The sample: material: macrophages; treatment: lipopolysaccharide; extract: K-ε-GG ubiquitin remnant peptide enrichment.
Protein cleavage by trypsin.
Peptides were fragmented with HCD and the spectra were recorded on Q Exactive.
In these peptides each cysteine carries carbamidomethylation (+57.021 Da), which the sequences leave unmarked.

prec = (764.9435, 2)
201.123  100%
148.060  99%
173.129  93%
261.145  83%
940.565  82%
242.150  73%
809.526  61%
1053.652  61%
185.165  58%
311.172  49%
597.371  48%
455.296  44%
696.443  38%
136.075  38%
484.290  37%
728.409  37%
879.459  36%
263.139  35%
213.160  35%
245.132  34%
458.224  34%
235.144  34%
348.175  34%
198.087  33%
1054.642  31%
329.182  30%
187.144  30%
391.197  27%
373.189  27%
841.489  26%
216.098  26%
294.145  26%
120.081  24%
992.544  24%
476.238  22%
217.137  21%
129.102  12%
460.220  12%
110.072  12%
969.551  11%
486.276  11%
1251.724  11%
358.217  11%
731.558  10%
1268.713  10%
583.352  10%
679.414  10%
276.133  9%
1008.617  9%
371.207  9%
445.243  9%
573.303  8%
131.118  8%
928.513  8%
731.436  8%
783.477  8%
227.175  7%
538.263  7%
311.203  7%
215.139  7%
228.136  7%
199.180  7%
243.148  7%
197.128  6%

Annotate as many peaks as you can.
148.060 → y1+
185.165 → a2+
213.160 → b2+
261.145 → y2+
311.172 → int(LQS-H2O)
329.182 → int(LQS)
348.175 → y3+
358.217 → int(LLM)
373.189 → int(MLQ)
455.296 → b3+
458.224 → y4-H2O+
460.220 → int(MLQS)
476.238 → y4+
484.290 → int(LK[GG]Q)
486.276 → int(QLLM)
583.352 → b4+
597.371 → int(LK[GG]QL)
679.414 → b5-NH3+
696.443 → b5+
809.526 → b6+
928.513 → y8-H2O+
940.565 → b7+
1053.652 → b8+
1251.724 → b10-NH3+

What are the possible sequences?
VLK[GG]QLLMLQSLE
Probability correct: 99%

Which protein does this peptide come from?
AP-2 complex subunit sigma (Ap2s1, P62743), residues 131 to 142.

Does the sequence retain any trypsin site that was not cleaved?
Count: 0.

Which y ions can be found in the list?
y1, y2, y3 and y4.

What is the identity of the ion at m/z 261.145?
The signal at m/z 261.145 corresponds to y2+, namely the last 2 residues (LE), charge 1+.